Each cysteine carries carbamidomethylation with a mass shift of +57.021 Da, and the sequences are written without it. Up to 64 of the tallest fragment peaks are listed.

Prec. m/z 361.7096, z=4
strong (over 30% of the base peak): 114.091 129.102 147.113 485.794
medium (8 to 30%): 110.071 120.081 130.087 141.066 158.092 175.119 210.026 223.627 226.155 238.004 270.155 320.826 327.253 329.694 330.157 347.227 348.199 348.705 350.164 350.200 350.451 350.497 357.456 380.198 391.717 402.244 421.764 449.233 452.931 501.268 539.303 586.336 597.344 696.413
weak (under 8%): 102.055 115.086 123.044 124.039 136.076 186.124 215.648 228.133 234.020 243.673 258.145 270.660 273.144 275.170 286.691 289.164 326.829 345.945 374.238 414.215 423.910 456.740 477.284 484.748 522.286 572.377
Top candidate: SGKKLEDNPKSLK
Estimated confidence: fairly confident, 90%
Modifications: none
Calculated mass: 1442.8093 Da
Error: +0.0 ppm
Explained intensity: 27%
Bonds covered: 6 of 12
Observed mass: 1442.809 Da
Ion assignments: 147.113 = y1, 347.227 = y3, 572.377 = y5, 286.691 = y5^2, 522.286 = y9^2, 586.336 = y10^2, 452.931 = y12^3, 129.102 = y1-H2O, 130.087 = y1-NH3, 456.740 = y8-H2O^2, 357.456 = parent-NH3^4, 102.055 = Imm-E

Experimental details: The study covers Homo sapiens and Mus musculus. For digestion, trypsin was used. What were the spectra measured on? Q Exactive.